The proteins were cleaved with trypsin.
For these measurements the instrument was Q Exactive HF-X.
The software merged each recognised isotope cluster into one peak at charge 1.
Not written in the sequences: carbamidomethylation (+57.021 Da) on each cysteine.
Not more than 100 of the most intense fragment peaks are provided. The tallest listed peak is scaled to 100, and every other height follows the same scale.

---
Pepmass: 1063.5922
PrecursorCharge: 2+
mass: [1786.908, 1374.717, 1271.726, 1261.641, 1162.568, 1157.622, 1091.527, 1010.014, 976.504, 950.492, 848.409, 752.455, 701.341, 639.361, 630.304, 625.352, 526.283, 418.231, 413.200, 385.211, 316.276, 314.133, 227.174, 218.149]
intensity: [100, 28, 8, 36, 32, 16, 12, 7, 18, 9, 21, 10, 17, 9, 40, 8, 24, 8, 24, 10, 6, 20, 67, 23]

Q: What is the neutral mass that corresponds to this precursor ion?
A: With 1.00728 as the proton mass, (m/z − 1.00728) × 2 = 2125.170 Da.

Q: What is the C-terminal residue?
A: Residue: lysine (K).

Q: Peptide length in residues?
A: Peptide length = 20 residues.

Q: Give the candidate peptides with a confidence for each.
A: ILLPTDVIVADKFAPDAEAK [high]

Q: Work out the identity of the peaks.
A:
  1786.908 y17
  227.174 b2
  630.304 y6
  1261.641 y12
  1162.568 y11
  1374.717 y13
  413.200 int(PTDV)
  526.283 int(PTDVI)
  218.149 y2
  848.409 y8
  314.133 int(PTD)
  976.504 y9
  701.341 y7
  1091.527 y10
  752.455 b7
  950.492 y18^2
  418.231 y4
  625.352 int(PTDVIV)

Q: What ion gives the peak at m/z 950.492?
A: That's y18^2 at m/z 950.492, in other words the last 18 residues (LPTDVIVADKFAPDAEAK), charge 2+.